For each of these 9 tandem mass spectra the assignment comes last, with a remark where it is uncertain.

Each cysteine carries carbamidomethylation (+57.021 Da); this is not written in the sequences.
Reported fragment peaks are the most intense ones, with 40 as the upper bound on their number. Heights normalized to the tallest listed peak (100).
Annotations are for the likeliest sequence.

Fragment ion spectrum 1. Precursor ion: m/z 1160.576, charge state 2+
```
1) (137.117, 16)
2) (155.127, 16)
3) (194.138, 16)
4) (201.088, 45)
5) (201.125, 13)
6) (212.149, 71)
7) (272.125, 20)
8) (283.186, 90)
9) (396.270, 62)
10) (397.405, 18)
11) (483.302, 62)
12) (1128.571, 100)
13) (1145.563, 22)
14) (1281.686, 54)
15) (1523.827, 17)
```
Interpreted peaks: y_1 +K(+8) at 155.127; y_2 +G at 212.149; y_3 +A at 283.186; y_4 +L at 396.270; y_5 +S at 483.302; b_2 +AE at 201.088; b_3 +A at 272.125; y_1-H2O at 137.117; y_2-H2O at 194.138; y_10-NH3 at 1128.571; int(SL) at 201.125
Top hit: AEAESM(ox)YQIK(+8)YEELQSLAGK(+8) [good]
Monoisotopic mass: 2319.1275 Da; Backbone bonds with an ion: 7 of 19; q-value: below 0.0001

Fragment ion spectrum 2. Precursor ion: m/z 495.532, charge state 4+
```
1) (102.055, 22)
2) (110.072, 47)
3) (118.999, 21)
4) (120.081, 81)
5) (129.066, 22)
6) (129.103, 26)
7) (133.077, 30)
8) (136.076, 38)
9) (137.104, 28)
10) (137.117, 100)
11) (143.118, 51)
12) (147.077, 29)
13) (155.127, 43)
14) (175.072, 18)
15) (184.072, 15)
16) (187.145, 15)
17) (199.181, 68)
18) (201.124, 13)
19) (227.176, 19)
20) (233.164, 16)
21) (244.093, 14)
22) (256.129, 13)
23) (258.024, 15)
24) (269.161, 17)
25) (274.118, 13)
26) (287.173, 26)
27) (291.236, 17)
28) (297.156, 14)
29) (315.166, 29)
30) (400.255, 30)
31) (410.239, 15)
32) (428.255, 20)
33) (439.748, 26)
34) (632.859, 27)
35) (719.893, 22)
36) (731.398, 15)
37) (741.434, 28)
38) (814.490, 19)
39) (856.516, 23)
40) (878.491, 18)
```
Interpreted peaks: y_1 +K(+8) at 155.127; y_2 +K(+8) at 291.236; y_6 at 741.434; y_7 +H at 878.491; y_7++ at 439.748; y_11++ at 632.859; y_13++ +SS at 719.893; b_2 +IL at 227.176; b_5 +GSG at 428.255; y_1-H2O at 137.117; y_7-CH4SO at 814.490; b_5-H2O at 410.239; a_2 at 199.181; a_5 at 400.255; int(LGSG) at 315.166; imm. H at 110.072; imm. F at 120.081
Top hit: ILGSGISSSSVLHGM(ox)VFK(+8)K(+8) [good]
Monoisotopic mass: 1978.0892 Da; Backbone bonds with an ion: 8 of 18; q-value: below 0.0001

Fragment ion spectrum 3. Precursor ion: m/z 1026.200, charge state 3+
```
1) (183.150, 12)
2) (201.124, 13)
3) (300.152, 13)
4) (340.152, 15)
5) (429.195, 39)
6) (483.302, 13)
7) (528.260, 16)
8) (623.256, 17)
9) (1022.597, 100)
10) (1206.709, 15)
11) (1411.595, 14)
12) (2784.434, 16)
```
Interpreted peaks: y_5 at 483.302; y_10 at 1022.597; y_12 +AL at 1206.709; b_4 at 429.195; b_5 +V at 528.260; b_3-H2O at 340.152; a_2 at 201.124; int(VEA) at 300.152; int(PDHCI) at 623.256
Top hit: EVEAVIPDHCIFASNTSALPISEIAAVSK(+8) [tentative]

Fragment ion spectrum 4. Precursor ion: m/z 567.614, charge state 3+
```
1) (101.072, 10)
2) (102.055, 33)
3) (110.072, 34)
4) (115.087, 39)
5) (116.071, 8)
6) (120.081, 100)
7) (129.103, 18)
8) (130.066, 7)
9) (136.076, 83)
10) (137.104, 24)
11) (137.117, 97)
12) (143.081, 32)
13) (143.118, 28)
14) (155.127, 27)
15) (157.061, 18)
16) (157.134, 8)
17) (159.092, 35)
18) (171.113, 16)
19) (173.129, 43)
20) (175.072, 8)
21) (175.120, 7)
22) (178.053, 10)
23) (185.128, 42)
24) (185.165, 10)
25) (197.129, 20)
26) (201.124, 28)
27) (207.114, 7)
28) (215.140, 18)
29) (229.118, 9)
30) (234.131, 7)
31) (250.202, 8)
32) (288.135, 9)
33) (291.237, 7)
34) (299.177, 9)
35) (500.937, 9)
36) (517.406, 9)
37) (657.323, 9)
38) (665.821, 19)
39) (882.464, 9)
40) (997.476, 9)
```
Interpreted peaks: y_1 +K(+8) at 155.127; y_3 +GS at 299.177; y_8 at 882.464; y_9 +D at 997.476; y_11++ +WF at 665.821; b_2 +AA at 143.081; y_1-H2O at 137.117; y_11-NH3++ at 657.323; a_2 at 115.087; imm. Q at 101.072; imm. E at 102.055; imm. F at 120.081; imm. W at 159.092
Top hit: AAVEWFDGK(+8)DFQGSK(+8) [fair]

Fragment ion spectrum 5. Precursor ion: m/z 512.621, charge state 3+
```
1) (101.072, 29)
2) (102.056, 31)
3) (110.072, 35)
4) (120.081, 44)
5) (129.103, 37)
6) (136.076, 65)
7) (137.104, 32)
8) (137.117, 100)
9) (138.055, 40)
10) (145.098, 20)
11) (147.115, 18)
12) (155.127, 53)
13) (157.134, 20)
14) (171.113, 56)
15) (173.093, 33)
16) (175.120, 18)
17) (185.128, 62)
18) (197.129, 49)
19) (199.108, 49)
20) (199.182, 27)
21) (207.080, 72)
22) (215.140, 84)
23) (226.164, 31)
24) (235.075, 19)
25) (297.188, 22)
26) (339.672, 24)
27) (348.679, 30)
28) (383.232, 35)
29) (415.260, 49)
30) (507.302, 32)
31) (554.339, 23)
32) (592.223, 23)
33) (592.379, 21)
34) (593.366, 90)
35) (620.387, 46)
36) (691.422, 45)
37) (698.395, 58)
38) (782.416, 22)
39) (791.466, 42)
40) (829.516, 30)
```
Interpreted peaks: y_1 +K(+8) at 155.127; y_2 +A at 226.164; y_6 at 554.339; y_8 +GS at 698.395; b_5 at 507.302; b_6 +I at 620.387; b_7 +A at 691.422; y_1-H2O at 137.117; imm. E at 102.056
Top hit: K(+8)AEIGIAM(ox)GSGTAVAK(+8) [good]
Monoisotopic mass: 1534.8360 Da; Backbone bonds with an ion: 7 of 15; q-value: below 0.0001

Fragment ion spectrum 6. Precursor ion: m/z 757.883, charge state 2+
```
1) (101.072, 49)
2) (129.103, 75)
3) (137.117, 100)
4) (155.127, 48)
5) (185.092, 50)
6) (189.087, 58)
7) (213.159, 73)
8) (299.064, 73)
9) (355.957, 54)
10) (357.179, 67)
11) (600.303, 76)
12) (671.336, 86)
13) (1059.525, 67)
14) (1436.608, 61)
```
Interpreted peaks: y_1 +K(+8) at 155.127; y_6 at 600.303; y_7 +A at 671.336; b_4 at 357.179; b_12 at 1059.525; y_1-H2O at 137.117
Top hit: ADIGVAM(ox)GIAGSDVSK(+8) [fair]

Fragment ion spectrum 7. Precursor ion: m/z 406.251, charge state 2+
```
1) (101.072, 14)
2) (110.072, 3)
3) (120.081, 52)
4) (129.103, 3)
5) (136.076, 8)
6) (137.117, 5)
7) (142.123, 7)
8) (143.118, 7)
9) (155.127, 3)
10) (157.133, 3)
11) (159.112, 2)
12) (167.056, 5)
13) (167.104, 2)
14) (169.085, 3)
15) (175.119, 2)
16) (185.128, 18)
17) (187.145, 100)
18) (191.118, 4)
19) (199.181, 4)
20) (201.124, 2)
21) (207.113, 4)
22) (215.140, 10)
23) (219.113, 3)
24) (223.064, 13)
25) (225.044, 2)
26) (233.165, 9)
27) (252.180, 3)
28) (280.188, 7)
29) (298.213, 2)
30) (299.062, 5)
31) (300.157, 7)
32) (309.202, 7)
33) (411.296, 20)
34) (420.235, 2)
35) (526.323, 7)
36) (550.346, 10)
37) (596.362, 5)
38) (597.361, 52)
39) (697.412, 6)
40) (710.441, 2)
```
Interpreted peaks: y_1 +R(+10) at 185.128; y_2 +I at 298.213; y_3 +I at 411.296; y_4 +D at 526.323; y_5 +A at 597.361; y_6 +I at 710.441; b_2 +TI at 215.140; a_2 at 187.145; int(IAD) at 300.157
Top hit: TIADIIR(+10) [firm]
Monoisotopic mass: 810.4839 Da; Backbone bonds with an ion: 6 of 6; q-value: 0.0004

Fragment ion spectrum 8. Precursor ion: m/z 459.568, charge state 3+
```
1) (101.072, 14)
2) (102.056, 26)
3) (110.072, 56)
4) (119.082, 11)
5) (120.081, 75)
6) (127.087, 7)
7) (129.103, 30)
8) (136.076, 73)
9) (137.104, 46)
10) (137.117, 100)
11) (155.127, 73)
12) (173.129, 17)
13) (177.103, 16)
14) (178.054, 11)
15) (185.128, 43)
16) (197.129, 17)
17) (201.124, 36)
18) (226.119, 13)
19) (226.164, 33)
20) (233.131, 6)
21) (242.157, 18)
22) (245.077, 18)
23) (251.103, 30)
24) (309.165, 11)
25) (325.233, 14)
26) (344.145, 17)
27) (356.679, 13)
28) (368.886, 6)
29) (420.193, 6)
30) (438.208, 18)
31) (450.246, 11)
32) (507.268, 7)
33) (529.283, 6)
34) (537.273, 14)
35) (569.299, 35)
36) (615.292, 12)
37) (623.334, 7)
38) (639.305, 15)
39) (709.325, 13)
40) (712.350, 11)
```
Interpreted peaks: y_1 +K(+8) at 155.127; y_2 +A at 226.164; y_3 +V at 325.233; y_5 +DE at 569.299; b_3 +K(+8)GD at 309.165; b_4 +E at 438.208; b_5 +V at 537.273; b_7 +DG at 709.325; y_1-H2O at 137.117; b_4-H2O at 420.193; int(DEV) at 344.145; imm. E at 102.056
Top hit: K(+8)GDEVDGVDEVAK(+8) [firm]
Monoisotopic mass: 1375.6802 Da; Backbone bonds with an ion: 8 of 12; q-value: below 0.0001

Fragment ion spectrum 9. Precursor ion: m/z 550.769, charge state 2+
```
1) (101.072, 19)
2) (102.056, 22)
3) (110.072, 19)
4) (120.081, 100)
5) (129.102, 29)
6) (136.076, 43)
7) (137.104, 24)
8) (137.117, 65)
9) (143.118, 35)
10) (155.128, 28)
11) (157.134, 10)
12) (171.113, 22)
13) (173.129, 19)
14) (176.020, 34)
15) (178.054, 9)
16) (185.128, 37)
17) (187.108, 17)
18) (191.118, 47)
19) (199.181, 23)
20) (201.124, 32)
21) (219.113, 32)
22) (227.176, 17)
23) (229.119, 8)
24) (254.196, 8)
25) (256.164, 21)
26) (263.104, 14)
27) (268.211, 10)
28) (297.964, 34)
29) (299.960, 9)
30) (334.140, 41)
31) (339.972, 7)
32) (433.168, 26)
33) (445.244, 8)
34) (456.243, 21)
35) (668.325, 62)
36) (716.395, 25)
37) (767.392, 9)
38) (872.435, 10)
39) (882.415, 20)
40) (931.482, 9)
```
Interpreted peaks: y_1 +R(+10) at 185.128; y_2 +A at 256.164; y_4 +AE at 456.243; y_6 +PD at 668.325; y_7 +V at 767.392; y_8 +D at 882.415; b_2 +AF at 219.113; b_3 +D at 334.140; a_2 at 191.118; imm. E at 102.056; imm. F at 120.081
Top hit: AFDVPDAEAR(+10) [firm]
Monoisotopic mass: 1099.5174 Da; Backbone bonds with an ion: 6 of 9; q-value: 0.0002

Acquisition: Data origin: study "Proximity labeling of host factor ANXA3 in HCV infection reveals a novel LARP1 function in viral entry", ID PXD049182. Experimental condition: organism: Homo sapiens; hepatitis C virus; strain: Huh7.5; material: cell lysate streptavidin pull-down; extract: biotinylated proteins, streptavidin enrichment, in-gel trypsin digest. Cleavage enzyme: trypsin. How were the spectra acquired? On Q Exactive, using HCD.